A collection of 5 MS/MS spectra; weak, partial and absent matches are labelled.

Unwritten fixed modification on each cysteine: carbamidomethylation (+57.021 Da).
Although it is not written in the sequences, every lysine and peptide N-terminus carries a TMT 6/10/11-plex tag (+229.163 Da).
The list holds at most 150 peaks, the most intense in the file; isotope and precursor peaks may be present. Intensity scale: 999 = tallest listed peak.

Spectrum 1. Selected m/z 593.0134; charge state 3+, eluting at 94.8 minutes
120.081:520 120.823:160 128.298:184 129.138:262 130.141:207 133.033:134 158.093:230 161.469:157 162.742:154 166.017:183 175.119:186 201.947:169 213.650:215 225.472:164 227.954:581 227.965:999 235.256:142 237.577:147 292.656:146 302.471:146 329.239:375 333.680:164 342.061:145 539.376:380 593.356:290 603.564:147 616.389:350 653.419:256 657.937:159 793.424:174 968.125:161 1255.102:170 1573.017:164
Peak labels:
175.12: y1
793.42: y6
329.24: b1
539.38: b3
653.42: b4
158.09: y1-NH3
120.08: imm. F
129.14: reporter ion
130.14: reporter ion
Peptide call: VPLNAFIYLDINR
How sure: moderate, 80%
Could also be: something else [very weak, 20%]

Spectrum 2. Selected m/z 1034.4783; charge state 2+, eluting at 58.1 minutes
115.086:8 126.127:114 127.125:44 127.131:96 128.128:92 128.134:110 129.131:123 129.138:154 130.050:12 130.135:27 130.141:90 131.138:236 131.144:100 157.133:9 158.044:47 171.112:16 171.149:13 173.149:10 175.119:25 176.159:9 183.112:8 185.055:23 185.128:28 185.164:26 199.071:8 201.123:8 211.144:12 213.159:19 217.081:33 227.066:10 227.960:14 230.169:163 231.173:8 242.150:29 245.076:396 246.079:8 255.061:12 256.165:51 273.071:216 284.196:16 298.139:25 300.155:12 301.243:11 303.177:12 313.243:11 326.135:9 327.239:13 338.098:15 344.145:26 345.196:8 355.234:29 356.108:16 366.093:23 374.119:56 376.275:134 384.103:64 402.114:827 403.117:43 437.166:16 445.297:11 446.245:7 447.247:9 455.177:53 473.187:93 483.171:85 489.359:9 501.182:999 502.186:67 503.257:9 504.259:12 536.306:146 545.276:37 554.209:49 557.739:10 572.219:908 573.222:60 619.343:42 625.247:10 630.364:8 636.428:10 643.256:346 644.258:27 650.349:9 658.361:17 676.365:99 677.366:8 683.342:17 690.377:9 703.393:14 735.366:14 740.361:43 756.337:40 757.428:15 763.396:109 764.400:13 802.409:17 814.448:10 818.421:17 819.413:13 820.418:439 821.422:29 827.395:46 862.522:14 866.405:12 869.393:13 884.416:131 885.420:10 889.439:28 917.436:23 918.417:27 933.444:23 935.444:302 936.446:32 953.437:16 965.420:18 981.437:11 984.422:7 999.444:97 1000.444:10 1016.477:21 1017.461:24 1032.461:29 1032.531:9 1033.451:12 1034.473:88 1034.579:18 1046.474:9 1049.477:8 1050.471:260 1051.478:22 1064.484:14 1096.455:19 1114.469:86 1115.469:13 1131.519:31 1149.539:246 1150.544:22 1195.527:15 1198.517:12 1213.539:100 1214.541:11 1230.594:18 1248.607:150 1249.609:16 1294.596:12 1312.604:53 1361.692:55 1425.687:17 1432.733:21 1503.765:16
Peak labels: none
Peptide call: unidentified

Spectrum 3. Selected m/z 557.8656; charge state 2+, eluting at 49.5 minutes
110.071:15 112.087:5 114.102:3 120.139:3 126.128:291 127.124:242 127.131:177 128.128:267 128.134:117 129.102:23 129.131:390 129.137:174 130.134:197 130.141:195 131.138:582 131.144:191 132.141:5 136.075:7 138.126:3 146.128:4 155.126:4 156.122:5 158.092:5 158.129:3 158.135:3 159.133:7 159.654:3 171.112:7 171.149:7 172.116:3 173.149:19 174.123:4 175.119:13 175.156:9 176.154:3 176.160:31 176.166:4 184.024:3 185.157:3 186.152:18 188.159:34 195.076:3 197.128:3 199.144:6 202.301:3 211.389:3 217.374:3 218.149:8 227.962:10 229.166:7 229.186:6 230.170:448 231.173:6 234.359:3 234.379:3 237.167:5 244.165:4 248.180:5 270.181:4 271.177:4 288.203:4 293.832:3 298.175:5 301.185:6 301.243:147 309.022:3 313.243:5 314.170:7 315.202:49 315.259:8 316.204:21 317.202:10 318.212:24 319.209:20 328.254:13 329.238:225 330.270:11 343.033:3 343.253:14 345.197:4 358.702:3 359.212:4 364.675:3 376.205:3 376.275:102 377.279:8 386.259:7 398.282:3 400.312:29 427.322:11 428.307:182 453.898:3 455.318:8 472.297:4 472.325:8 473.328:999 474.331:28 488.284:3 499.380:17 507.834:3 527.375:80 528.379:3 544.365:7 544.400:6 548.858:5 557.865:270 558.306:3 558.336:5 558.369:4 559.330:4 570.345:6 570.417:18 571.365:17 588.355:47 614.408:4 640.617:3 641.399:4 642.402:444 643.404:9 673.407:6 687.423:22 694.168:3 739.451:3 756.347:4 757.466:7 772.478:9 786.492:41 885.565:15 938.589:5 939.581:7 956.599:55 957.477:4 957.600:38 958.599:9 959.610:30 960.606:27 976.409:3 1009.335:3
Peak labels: none
Peptide call: not identified

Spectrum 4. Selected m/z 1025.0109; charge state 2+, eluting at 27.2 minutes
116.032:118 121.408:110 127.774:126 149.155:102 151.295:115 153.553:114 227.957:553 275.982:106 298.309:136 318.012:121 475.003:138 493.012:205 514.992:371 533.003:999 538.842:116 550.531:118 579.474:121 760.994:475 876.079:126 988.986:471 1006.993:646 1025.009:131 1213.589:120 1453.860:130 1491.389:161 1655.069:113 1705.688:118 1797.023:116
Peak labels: none
Peptide call: no reliable match

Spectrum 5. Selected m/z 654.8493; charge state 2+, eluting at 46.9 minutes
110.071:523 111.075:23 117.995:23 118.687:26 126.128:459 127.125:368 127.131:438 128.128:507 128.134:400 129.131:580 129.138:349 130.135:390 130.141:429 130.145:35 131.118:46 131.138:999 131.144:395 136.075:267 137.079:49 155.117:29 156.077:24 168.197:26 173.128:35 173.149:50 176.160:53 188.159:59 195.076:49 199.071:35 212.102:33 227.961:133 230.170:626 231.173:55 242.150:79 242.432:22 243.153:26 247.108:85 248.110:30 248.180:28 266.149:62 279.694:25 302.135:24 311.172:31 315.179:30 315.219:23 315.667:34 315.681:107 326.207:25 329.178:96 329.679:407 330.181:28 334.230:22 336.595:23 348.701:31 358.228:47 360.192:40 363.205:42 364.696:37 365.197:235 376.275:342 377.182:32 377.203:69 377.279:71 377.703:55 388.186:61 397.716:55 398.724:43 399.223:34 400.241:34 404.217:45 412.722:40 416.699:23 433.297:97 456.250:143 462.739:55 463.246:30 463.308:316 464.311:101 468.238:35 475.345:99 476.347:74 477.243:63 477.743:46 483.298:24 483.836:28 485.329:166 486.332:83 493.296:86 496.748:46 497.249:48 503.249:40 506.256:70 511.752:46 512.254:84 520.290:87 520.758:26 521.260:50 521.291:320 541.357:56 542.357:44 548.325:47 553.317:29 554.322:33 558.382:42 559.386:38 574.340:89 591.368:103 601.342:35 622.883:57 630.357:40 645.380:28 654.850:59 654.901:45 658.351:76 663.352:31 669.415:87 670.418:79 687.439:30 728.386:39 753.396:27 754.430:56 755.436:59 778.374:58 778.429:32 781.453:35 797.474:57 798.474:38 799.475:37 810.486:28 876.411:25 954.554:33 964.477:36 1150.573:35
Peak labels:
376.28: y1
433.30: y2
548.33: y3
601.34: b3
876.41: b5
654.85: prec²⁺
230.17: whole tag
126.13: reporter ion
127.13: reporter ion
127.13: reporter ion
128.13: reporter ion
128.13: reporter ion
129.13: reporter ion
129.14: reporter ion
130.14: reporter ion
130.14: reporter ion
130.15: reporter ion
131.14: reporter ion
131.14: reporter ion
231.17: whole tag iso1
377.28: y1 iso1
Peptide call: EEICDGK
How sure: very weak, 35%
Could also be: M(+15.99)ETGPDGK [very weak, 20%]; something else [weak, 45%]

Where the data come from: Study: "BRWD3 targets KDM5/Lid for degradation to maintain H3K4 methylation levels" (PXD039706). The sample analysed here came from Drosophila melanogaster. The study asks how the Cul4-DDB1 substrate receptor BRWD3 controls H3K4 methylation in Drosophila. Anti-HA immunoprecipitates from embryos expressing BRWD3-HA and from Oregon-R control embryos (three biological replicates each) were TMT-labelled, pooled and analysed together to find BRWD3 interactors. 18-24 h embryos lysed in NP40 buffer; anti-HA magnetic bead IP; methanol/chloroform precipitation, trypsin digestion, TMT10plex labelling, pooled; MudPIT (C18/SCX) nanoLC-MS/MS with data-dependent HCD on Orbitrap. Conditions of this sample: material: embryos; time: 18-24 h after egg laying; extract: anti-HA immunoprecipitation; mixed conditions: BRWD3-HA IP and Oregon-R control IP, 3 replicates each. The proteins were cleaved with trypsin. Fragment spectra were generated by HCD and measured on Orbitrap Fusion.